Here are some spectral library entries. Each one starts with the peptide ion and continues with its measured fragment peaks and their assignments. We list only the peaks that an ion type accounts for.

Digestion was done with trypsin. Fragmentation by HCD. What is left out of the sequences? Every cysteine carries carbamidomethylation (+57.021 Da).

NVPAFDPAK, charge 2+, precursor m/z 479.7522
141.102/0.26 internal PA-CO
147.113/0.18 y1
169.097/0.44 internal PA
186.124/1.00 a2
214.118/0.17 b2
218.150/0.09 y2
284.122/0.02 internal DPA
297.193/0.04 y3-H2O
315.202/0.86 y3
316.165/0.06 internal PAF
334.138/0.01 internal AFD
373.196/0.23 y7++
430.227/0.10 y4
431.191/0.44 internal PAFD
528.247/0.05 internal PAFDP
577.298/0.17 y5
599.284/0.06 internal PAFDPA
648.336/0.19 y6
745.387/0.79 y7
Match confidence: high

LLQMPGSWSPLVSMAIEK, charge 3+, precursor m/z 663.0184
147.113/0.17 y1
155.081/0.08 internal PG
157.097/0.07 internal SP-CO
159.092/0.45 imm. W
167.082/0.04 internal SP-H2O
183.149/0.42 internal PL-CO
185.092/0.03 internal SP
199.180/0.41 a2
211.144/0.39 internal PL
219.080/0.04 internal SM
227.175/0.23 b2
242.114/0.17 internal PGS
242.150/0.08 internal LQ
258.145/0.18 y2-H2O
260.106/0.04 internal QM
276.155/0.21 y2
290.116/0.21 internal SMA
298.177/0.07 internal SPL
310.211/0.13 internal PLV
355.234/0.64 b3
389.186/0.09 internal VSMA
389.240/0.16 y3
397.243/0.12 internal SPLV
403.199/0.12 internal SMAI
428.194/0.14 internal PGSW
460.278/0.20 y4
486.277/0.15 b4
494.280/0.33 y9++
515.226/0.15 internal PGSWS
591.318/0.19 y5
599.322/0.22 internal PLVSMA
678.349/0.83 y6
709.371/0.03 b7-H2O
727.376/0.13 b7
751.391/0.08 y14++
777.418/0.83 y7
890.503/0.31 y8
913.456/0.04 b8
982.482/0.11 b9-H2O
987.554/1.00 y9
1074.585/0.19 y10
Match confidence: high

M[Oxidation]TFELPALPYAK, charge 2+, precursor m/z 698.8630
141.102/0.03 internal PA-CO
147.112/0.07 y1
169.097/0.06 internal PA
185.092/0.06 b2-CH4SO
200.139/0.02 y2-H2O
218.150/0.12 y2
221.095/0.18 a2
231.080/0.05 b2-H2O
231.113/0.06 internal TF-H2O
233.128/0.10 internal PY-CO
243.133/0.02 internal EL
249.090/0.45 b2
249.121/0.04 internal TF
259.108/0.06 internal FE-H2O
261.124/0.11 internal PY
277.118/0.13 internal FE
282.182/0.13 internal LPA
332.159/0.17 b3-CH4SO
380.225/0.05 y7++
381.214/0.05 y3
390.204/0.08 internal FEL
396.158/0.18 b3
460.256/0.02 y4-H2O
461.203/0.05 b4-CH4SO
478.266/1.00 y4
507.193/0.07 b4-H2O
525.201/0.15 b4
542.298/0.02 internal PALPY
591.350/0.13 y5
613.338/0.06 internal PALPYA
620.276/0.03 b5-H2O
638.288/0.03 b5
759.439/0.87 y7
872.524/0.24 y8
1001.563/0.17 y9
1148.640/0.16 y10
1249.675/0.03 y11
Match confidence: high